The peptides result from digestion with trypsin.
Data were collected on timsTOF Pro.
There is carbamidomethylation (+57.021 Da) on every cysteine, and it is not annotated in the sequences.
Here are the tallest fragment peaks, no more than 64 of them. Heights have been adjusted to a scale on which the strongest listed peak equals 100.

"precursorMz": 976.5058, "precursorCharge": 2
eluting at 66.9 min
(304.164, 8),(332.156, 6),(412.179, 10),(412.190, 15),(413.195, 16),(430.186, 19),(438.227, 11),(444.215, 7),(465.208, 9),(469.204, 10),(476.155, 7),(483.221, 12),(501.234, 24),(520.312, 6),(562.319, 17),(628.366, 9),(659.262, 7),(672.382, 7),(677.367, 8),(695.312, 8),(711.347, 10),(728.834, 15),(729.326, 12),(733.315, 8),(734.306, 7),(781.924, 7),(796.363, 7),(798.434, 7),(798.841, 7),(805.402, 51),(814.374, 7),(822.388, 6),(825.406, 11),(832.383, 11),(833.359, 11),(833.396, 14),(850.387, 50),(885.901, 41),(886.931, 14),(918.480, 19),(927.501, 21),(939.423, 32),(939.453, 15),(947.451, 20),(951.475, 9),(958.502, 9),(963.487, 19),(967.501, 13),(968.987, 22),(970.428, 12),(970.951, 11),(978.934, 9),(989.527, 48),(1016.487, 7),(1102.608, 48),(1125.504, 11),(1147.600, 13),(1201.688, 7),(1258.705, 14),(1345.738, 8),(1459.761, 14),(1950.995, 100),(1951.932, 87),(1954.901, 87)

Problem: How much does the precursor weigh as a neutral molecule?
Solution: Neutral mass = 2 × (m/z − 1.00728) = 1950.997 Da.

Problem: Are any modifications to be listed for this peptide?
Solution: The answer is no.

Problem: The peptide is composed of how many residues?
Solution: Residue count: 19.

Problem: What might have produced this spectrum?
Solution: LDYTNSGVIAIENGSLTGK
Est. probability: 99%
Next best: n/a

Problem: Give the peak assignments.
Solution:
m/z 562.319: y6
m/z 733.315: b7-H2O
m/z 734.306: b7-NH3
m/z 805.402: y8
m/z 832.383: b8-H2O
m/z 833.359: b8-NH3
m/z 850.387: b8
m/z 918.480: y9
m/z 963.487: b9
m/z 967.501: parent-H2O^2
m/z 989.527: y10
m/z 1016.487: b10-H2O
m/z 1102.608: y11
m/z 1147.600: b11
m/z 1201.688: y12
m/z 1258.705: y13
m/z 1345.738: y14
m/z 1459.761: y15